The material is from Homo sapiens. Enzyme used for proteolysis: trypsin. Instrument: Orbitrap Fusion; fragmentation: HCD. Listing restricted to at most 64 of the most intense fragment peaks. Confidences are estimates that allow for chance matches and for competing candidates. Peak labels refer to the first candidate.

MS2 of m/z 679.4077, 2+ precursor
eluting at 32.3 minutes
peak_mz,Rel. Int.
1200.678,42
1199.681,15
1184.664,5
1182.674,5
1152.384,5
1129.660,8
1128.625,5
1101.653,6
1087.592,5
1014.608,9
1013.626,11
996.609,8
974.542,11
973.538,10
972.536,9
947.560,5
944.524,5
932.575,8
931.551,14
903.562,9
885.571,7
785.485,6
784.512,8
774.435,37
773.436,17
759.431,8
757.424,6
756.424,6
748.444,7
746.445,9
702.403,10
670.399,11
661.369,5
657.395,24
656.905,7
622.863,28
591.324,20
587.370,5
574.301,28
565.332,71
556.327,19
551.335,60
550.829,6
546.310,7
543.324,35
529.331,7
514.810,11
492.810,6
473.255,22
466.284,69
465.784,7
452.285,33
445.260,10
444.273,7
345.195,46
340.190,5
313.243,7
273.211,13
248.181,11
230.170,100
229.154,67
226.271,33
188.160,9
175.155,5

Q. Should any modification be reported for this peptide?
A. Yes: a TMT 6/10/11-plex tag on the N-terminus and a TMT 6/10/11-plex tag on K4.

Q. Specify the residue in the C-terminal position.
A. The residue is leucine or isoleucine (L/I).

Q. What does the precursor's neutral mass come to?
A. Subtract 1.00728 from the m/z and multiply the result by 2: 1356.801 Da.

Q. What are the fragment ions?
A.
229.154: y2 +PL
784.512: y5 +K[TMT6plex]PT
1013.626: y7 +QT
345.195: b1 +[TMT6plex]-D
473.255: b2 +Q
574.301: b3 +T
931.551: b4 +K[TMT6plex]
466.284: b4 2+
514.810: b5 2+ +P
1129.660: b6 +T
565.332: b6 2+
556.327: b6-H2O 2+
445.260: a2
546.310: a3
903.562: a4
670.399: p-H2O 2+
587.370: internal QTK[TMT6plex]
230.170: tag ion

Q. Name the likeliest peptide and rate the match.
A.
1. [TMT6plex]-DQTK[TMT6plex]PTPL (high)

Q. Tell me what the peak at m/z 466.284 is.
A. Assignment for m/z 466.284: b4 2+, i.e. the first 4 residues (DQTK), charge 2+.

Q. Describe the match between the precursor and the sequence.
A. The error is -0.7 ppm relative to the theoretical m/z of 679.4082.

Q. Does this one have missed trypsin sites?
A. No.

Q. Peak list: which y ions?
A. y2, y5 and y7.